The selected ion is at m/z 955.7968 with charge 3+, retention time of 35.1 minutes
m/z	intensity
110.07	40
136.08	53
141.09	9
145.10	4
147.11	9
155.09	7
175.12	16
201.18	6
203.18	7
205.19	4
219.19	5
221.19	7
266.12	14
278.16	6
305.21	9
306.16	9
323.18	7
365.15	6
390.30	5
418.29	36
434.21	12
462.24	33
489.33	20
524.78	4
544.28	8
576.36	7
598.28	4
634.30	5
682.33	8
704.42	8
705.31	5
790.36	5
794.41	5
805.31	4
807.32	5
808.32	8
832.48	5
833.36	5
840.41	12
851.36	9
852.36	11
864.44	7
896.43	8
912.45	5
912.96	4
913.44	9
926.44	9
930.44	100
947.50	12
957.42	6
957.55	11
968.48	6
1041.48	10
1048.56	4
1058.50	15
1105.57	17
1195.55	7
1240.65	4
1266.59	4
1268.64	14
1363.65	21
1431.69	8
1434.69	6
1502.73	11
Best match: (itraq8)-LASQQDTGYYAPAHQPGAAGDWTR [99%]
Molecular formula: C119[13C]7H185N36[15N]O40 | Intensity explained: 70% | Neutral mass: 2864.369 Da | Peptide ends: one end was not made by the enzyme | Residues whose order the peaks leave open: P16-A19, G20-D21, W22-T23
What each peak is: 110.07 (Imm-H), 136.08 (Imm-Y), 175.12 (y1), 266.12 (int(HQ)), 306.16 (int(PAH)), 390.30 (a1), 418.29 (b1), 434.21 (int(PAHQ)), 462.24 (y3), 489.33 (b2), 576.36 (b3), 598.28 (y11^2+), 634.30 (y5), 682.33 (y13^2+), 704.42 (b4), 790.36 (y15-H2O^2+), 832.48 (b5), 930.44 (y9), 947.50 (b6), 968.48 (b15^2+), 1041.48 (y10-NH3), 1048.56 (b7), 1058.50 (y10), 1105.57 (b8), 1195.55 (y11), 1240.65 (a9), 1266.59 (y12), 1268.64 (b9), 1363.65 (y13), 1431.69 (b10), 1434.69 (y14), 1502.73 (b11)

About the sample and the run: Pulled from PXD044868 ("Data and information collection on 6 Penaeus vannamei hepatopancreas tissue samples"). Source organism: Penaeus vannamei. Sample details: material: hepatopancreas; treatment: white spot syndrome virus infection; time: 12 h post infection. Protease used: trypsin. Tandem mass spectra were obtained on Q Exactive HF.